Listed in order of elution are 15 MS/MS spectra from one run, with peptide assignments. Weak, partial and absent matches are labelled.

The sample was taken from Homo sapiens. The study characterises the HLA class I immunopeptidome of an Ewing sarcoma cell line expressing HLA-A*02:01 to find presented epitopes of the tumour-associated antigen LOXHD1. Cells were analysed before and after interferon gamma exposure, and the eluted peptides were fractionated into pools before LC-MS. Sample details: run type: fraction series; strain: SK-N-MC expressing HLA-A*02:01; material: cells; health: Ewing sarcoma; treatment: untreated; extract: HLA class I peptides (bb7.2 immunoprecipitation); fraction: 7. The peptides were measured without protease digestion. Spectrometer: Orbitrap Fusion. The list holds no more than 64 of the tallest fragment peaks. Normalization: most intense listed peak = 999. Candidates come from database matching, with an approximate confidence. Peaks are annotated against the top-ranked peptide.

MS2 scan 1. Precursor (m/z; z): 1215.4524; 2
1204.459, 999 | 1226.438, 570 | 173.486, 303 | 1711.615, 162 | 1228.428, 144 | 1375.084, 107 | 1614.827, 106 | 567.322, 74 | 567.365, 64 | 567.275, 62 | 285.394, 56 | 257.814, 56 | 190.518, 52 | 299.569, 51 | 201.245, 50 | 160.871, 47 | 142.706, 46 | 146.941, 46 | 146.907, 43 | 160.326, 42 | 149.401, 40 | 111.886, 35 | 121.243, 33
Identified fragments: none
Best match: not identified
Precursor neutral mass: 2428.890 Da

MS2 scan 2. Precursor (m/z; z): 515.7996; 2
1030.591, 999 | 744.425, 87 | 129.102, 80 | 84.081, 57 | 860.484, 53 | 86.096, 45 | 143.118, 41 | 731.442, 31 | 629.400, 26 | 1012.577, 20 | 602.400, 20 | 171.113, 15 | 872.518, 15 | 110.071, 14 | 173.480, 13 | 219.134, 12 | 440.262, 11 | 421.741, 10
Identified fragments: none
Best match: no confident match
Precursor neutral mass: 1029.585 Da

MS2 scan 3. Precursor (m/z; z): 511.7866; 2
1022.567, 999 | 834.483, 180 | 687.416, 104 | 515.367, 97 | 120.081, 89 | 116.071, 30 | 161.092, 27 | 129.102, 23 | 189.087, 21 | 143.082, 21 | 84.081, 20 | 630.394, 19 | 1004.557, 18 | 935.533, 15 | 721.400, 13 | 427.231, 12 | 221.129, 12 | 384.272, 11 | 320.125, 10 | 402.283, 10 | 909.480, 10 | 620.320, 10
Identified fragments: 1022.567 -> parent, 834.483 -> y7, 687.416 -> y6, 515.367 -> y4, 120.081 -> imm(F), 161.092 -> a2, 189.087 -> b2, 84.081 -> imm(K-NH3), 630.394 -> y5, 935.533 -> y8, 384.272 -> VRK internal, 320.125 -> FGD internal
Best match: STFGDVRKL - fairly confident; or STFGDRVKL - doubtful
The evidence is split between these peptides.
Modified residues: none
Intensity explained: 91%
Cleavages seen: 5 of 8
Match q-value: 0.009
Precursor neutral mass: 1021.559 Da

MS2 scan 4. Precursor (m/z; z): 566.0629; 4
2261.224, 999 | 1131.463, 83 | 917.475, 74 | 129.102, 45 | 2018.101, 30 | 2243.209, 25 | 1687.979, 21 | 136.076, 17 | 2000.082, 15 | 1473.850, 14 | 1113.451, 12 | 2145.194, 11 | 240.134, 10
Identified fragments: 2261.224 -> parent, 2018.101 -> y17, 1687.979 -> y14, 2000.082 -> y17-H2O, 1473.850 -> y12
Best match: DKNTDTLSKKELKELLEKE - tentative
Precursor neutral mass: 2260.222 Da

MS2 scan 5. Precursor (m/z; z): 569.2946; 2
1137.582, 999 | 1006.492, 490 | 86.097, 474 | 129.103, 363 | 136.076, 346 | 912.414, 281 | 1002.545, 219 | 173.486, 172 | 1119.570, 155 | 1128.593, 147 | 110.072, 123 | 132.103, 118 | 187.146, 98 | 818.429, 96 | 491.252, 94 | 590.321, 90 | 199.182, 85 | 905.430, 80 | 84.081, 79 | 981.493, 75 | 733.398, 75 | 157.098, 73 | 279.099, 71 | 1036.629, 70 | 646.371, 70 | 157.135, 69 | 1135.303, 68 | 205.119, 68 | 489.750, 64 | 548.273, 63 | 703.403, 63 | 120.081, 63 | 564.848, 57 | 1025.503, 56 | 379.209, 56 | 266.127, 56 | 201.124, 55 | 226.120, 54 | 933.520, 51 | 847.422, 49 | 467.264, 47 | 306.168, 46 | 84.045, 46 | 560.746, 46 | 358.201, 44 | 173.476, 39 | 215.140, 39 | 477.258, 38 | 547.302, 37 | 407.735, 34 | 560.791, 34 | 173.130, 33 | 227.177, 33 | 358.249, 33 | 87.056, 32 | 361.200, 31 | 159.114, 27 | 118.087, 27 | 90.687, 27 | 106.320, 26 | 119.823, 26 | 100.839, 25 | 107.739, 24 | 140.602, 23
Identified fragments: 1137.582 -> parent, 1006.492 -> b9, 86.097 -> imm(L/I), 129.103 -> a2, 136.076 -> imm(Y), 132.103 -> y1, 818.429 -> y7, 491.252 -> y8(2+), 590.321 -> y5, 905.430 -> b8, 84.081 -> imm(K-NH3), 981.493 -> y8, 157.098 -> b2, 548.273 -> b5, 703.403 -> y6, 215.140 -> y2-H2O, 560.791 -> parent-NH3(2+), 87.056 -> imm(N)
Best match: GVYDIDNKTI - fairly confident
Modified residues: none
Intensity explained: 54%
Cleavages seen: 6 of 9
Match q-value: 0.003
Precursor neutral mass: 1136.575 Da

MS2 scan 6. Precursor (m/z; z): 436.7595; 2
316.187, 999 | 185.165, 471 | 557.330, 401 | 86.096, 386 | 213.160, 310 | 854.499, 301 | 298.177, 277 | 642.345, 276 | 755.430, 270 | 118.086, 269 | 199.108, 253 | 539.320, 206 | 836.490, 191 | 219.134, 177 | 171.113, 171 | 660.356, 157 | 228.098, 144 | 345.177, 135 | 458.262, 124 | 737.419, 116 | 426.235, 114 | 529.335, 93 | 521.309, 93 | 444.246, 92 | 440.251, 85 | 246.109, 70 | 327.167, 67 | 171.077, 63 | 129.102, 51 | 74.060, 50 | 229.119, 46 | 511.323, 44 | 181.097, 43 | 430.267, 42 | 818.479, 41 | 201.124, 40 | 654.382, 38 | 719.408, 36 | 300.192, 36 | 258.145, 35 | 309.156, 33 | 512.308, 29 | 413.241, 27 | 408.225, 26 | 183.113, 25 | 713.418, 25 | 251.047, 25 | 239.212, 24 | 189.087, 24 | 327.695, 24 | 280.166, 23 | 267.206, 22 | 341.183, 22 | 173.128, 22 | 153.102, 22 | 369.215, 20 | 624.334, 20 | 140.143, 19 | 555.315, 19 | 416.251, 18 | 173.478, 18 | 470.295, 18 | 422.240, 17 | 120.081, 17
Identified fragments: 316.187 -> y3, 185.165 -> a2, 557.330 -> b6, 86.096 -> imm(L/I), 213.160 -> b2, 298.177 -> y3-H2O, 642.345 -> y7-H2O, 755.430 -> b8, 118.086 -> y1, 199.108 -> PT internal, 539.320 -> b6-H2O, 219.134 -> y2, 171.113 -> PT-CO internal, 660.356 -> y7, 228.098 -> STG-H2O internal, 345.177 -> STGV internal, 458.262 -> b5, 737.419 -> b8-H2O, 529.335 -> a6, 440.251 -> b5-H2O, 246.109 -> STG internal, 171.077 -> ST-H2O internal, 74.060 -> imm(T), 181.097 -> PT-H2O internal, 430.267 -> a5, 201.124 -> y2-H2O, 654.382 -> b7, 300.192 -> b3, 258.145 -> TGV internal, 189.087 -> ST internal, 555.315 -> y6-H2O
Best match: VLSTGVPTV - fairly confident
Modified residues: none
Intensity explained: 79%
Cleavages seen: 6 of 8
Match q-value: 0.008
Precursor neutral mass: 871.504 Da

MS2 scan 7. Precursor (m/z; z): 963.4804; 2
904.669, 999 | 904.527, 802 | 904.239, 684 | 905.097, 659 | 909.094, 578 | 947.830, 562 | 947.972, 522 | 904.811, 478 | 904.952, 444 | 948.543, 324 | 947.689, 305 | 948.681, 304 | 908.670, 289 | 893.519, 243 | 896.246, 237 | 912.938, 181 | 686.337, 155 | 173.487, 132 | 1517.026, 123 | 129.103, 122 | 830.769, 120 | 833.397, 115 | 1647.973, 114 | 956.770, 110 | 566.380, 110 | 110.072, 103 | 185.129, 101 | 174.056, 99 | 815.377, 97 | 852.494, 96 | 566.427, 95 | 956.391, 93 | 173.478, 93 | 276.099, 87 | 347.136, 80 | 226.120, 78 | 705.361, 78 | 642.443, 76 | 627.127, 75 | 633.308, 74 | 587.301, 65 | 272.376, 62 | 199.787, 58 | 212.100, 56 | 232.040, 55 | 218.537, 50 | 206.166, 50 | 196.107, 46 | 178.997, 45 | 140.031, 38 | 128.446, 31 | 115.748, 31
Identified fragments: none
Best match: none found
Precursor neutral mass: 1924.946 Da

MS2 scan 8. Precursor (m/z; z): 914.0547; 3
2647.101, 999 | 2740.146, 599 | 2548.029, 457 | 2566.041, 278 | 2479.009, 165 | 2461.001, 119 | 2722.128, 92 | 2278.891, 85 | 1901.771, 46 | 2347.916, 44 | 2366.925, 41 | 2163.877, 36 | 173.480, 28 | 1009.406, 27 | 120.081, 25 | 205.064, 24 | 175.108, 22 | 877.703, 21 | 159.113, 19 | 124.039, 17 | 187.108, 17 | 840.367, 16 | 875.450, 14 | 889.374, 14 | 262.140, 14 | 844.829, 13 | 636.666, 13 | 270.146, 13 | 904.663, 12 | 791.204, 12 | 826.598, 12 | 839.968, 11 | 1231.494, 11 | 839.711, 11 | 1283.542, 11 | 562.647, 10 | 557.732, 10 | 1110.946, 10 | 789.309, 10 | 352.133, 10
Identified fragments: none
Best match: not identified
Precursor neutral mass: 2739.142 Da

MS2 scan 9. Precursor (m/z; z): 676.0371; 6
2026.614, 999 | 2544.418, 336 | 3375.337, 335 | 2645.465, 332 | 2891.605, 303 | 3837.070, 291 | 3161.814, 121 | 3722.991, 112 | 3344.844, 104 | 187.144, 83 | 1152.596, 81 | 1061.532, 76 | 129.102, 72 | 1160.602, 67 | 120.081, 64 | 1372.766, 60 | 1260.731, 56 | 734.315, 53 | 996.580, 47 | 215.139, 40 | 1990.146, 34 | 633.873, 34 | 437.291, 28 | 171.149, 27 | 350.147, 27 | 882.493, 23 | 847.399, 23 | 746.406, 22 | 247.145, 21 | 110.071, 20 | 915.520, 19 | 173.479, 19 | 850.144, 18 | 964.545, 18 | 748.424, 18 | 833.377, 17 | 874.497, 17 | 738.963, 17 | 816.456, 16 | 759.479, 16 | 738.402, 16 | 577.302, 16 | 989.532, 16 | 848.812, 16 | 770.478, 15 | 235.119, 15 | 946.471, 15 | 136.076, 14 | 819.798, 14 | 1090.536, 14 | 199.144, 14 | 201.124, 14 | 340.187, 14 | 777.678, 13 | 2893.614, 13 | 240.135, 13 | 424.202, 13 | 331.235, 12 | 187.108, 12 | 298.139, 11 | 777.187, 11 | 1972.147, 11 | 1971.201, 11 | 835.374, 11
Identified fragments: none
Best match: unidentified
Precursor neutral mass: 4050.179 Da

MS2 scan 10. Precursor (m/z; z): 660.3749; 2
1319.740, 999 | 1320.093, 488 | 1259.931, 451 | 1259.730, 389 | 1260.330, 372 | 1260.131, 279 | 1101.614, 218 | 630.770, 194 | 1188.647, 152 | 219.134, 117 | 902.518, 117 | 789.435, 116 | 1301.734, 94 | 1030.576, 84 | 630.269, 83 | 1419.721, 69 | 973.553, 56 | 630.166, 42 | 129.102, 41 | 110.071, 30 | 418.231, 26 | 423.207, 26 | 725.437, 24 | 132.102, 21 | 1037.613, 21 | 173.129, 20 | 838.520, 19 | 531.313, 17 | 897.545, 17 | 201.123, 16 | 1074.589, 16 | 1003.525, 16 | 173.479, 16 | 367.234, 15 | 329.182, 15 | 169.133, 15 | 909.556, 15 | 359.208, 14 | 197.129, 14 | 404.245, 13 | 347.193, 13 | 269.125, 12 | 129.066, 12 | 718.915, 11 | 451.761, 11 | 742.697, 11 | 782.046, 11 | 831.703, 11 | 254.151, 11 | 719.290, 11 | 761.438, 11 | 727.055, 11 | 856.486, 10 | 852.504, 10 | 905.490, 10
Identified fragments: 1319.740 -> parent, 1101.614 -> b11, 1188.647 -> b12, 219.134 -> y2, 902.518 -> b8, 789.435 -> b7, 1030.576 -> b10, 973.553 -> b9, 418.231 -> y5, 423.207 -> b3, 725.437 -> b7-CH4SO, 132.102 -> y1, 1037.613 -> b11-CH4SO, 838.520 -> b8-CH4SO, 531.313 -> y6, 897.545 -> y10, 201.123 -> y2-H2O, 367.234 -> PVGL internal, 329.182 -> y4-H2O, 909.556 -> b9-CH4SO, 359.208 -> b3-CH4SO, 347.193 -> y4, 451.761 -> b8(2+), 254.151 -> PVG internal, 761.438 -> a7
Best match: KFM(+15.99)PVGLIAGASL - confident
Modified residues: oxidation on M3
Intensity explained: 44%
Cleavages seen: 7 of 12
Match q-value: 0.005
Precursor neutral mass: 1318.735 Da

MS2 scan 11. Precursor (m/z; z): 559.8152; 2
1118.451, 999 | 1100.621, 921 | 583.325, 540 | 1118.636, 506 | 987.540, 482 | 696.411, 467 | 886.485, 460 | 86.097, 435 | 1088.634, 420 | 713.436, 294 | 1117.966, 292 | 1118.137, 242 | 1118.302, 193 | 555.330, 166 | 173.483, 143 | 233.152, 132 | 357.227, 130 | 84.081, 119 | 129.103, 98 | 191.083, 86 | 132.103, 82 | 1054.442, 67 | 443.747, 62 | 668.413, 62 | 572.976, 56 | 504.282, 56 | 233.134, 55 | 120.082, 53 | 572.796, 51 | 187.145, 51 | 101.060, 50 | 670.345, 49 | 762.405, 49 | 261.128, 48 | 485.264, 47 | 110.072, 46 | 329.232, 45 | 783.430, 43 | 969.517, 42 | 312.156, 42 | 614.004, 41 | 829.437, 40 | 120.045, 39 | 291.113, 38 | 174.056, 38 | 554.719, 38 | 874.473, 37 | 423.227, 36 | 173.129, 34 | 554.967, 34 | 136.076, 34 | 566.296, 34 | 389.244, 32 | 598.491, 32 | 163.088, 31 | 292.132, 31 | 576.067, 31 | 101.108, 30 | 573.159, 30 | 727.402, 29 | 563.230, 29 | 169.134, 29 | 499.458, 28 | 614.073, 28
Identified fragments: none
Best match: not identified
Precursor neutral mass: 1117.616 Da

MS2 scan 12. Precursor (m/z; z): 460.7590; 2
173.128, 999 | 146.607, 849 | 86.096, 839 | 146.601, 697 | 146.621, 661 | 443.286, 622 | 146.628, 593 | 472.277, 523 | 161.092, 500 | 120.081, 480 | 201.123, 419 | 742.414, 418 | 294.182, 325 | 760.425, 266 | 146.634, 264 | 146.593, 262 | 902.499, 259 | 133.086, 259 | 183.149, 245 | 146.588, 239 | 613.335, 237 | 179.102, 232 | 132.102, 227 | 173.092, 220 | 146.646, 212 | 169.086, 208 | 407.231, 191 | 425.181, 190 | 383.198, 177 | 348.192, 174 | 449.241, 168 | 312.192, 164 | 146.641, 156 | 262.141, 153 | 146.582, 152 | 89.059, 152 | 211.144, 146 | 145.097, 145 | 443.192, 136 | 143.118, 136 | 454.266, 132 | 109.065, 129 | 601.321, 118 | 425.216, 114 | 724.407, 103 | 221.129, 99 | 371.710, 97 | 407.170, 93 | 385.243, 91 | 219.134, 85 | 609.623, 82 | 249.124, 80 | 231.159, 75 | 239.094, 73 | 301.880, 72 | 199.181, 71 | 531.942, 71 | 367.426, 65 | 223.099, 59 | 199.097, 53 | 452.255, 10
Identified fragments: 173.128 -> a2, 86.096 -> imm(L/I), 472.277 -> y5, 161.092 -> y2, 120.081 -> imm(F), 201.123 -> b2, 742.414 -> b7-H2O, 294.182 -> TPL-H2O internal, 760.425 -> b7, 348.192 -> b3, 449.241 -> b4, 312.192 -> TPL internal, 262.141 -> y3, 454.266 -> y5-H2O
Best match: SLFTPLTAA - fairly confident
Modified residues: none
Intensity explained: 37%
Cleavages seen: 5 of 8
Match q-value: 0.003
Precursor neutral mass: 919.503 Da

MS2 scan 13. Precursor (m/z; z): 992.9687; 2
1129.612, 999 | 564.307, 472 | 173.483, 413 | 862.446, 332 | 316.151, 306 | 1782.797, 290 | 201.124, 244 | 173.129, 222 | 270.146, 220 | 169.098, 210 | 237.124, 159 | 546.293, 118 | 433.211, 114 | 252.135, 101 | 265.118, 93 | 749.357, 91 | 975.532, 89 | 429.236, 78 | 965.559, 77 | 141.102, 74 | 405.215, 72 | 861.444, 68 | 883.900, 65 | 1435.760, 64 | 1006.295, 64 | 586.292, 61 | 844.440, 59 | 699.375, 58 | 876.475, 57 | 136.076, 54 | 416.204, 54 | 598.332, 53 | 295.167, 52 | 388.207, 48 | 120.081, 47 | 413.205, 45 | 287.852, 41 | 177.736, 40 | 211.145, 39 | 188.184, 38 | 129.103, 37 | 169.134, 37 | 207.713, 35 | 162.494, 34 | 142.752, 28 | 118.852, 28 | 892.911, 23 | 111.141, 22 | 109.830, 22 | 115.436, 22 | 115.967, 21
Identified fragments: none
Best match: unknown
Precursor neutral mass: 1983.923 Da

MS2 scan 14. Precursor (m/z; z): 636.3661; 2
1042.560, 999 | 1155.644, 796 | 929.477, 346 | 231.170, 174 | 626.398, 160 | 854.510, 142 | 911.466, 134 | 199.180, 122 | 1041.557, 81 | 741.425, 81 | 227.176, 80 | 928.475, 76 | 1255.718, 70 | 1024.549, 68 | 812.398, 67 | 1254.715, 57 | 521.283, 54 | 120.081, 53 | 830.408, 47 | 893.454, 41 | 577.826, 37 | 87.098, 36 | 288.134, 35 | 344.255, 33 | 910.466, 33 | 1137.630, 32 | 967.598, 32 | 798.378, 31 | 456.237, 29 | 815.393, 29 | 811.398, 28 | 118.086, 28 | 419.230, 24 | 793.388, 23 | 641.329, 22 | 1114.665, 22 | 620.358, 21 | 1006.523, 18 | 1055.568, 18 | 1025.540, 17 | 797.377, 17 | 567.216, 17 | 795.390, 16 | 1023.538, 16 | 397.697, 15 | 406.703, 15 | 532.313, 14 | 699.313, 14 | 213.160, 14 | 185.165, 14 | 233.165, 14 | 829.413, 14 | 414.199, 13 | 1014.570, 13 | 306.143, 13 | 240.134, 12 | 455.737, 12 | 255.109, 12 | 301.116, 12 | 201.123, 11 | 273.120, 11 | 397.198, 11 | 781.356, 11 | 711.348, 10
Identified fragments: 231.170 -> y2, 199.180 -> a2, 1041.557 -> b11, 227.176 -> b2, 928.475 -> b10, 344.255 -> y3, 910.466 -> b10-H2O, 811.398 -> b9-H2O, 118.086 -> y1, 641.329 -> b7, 213.160 -> y2-H2O, 829.413 -> b9
Best match: IIGDGANSTVLLV - confident
Modified residues: none
Intensity explained: 16%
Cleavages seen: 6 of 12
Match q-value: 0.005
Precursor neutral mass: 1270.718 Da

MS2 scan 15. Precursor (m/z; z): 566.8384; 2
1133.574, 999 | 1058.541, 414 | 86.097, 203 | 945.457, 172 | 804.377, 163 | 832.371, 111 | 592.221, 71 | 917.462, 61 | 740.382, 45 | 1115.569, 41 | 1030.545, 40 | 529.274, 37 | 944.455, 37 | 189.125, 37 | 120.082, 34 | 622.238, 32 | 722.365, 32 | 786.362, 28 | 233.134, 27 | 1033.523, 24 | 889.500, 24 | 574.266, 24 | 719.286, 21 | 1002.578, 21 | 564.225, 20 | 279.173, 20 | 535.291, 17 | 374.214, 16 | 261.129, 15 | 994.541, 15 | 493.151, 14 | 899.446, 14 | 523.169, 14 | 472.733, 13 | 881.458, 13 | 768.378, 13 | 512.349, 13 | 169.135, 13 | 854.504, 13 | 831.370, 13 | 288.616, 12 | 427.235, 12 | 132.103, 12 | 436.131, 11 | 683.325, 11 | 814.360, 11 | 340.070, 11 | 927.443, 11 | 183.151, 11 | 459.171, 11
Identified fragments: none
Best match: not identified
Precursor neutral mass: 1131.662 Da